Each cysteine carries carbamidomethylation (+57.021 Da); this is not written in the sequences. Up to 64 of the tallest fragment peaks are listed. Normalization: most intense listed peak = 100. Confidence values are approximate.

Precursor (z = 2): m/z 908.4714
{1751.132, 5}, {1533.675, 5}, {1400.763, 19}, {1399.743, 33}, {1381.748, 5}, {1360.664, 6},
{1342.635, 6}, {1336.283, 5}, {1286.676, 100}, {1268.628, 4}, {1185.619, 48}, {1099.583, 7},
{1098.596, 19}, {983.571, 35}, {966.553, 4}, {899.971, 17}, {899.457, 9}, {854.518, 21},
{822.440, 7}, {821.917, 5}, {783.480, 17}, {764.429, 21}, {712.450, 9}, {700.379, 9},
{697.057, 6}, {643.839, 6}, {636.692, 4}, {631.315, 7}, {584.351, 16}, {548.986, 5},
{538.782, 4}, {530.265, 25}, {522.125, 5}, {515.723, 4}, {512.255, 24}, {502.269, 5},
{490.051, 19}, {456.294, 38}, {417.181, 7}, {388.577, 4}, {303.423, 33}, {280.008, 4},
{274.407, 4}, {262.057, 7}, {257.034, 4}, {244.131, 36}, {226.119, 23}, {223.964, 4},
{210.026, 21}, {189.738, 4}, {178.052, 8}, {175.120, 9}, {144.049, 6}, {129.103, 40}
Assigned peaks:
175.120 y(1)
226.119 int(QP)
244.131 int(DK)
417.181 b(3)
456.294 y(4)
502.269 a(4)
512.255 b(4)-H2O
530.265 b(4)
584.351 y(5)
631.315 b(5)
643.839 y(12)++
700.379 y(13)++
712.450 y(6)
764.429 y(14)++
783.480 y(7)
854.518 y(8)
899.457 prec-H2O++
899.971 prec-NH3++
966.553 y(9)-NH3
983.571 y(9)
1098.596 y(10)
1185.619 y(11)
1286.676 y(12)
1342.635 b(12)-H2O
1360.664 b(12)
1381.748 y(13)-H2O
1399.743 y(13)
Shortlist:
1. (+42.01)-MDKLTSDEAAKQPALR [0.99]
Theoretical neutral mass: 1814.9196 Da
Explained intensity: 70%
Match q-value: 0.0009
Source protein: [histone H3]-lysine(36) N-trimethyltransferase (Dvir\GJ13235, B4LGJ8)
Location: 1-16
Protein's organism: Drosophila virilis
Measured neutral mass: 1814.928 Da

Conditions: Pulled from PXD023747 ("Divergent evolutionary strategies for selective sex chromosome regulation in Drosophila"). Sample origin: Drosophila virilis. Sample conditions: treatment: FLAG-only control pull-down; extract: anti-FLAG affinity purification, on-bead tryptic digest. Enzyme: trypsin. Acquisition: HCD on Q Exactive HF.